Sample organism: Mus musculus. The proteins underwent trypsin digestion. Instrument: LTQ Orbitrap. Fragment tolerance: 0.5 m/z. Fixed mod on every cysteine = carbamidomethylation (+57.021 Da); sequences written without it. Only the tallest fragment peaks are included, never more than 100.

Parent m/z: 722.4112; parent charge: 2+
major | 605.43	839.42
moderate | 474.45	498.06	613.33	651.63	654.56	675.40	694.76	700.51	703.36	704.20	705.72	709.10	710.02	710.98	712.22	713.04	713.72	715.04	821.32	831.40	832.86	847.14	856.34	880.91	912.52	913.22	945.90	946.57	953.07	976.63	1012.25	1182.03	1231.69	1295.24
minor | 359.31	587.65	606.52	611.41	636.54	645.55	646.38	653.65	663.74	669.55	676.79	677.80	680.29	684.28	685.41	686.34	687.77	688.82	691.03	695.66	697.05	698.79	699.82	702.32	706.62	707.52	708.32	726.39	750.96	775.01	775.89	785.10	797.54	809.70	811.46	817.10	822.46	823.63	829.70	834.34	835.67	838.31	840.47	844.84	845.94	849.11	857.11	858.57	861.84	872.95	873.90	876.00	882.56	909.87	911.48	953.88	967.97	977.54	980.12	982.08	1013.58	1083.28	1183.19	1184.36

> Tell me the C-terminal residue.
It is lysine (K).

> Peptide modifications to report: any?
Yes. Reportable: oxidation on M11.

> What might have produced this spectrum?
VIDGLDLLPTM[+15.9949]LK
Probability correct: 99%

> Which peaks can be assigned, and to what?
y5 at 605.43, y5 M+1 at 606.52, b6 at 613.33, y6-H2O at 700.51, precursor-H2O^2 at 713.72, b7 at 726.39, y7 at 831.40, b8 at 839.42, b8 M+1 at 840.47, y8 at 946.57, y11 at 1231.69

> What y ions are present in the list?
y5, y7, y8 and y11.

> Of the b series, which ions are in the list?
b6, b7 and b8.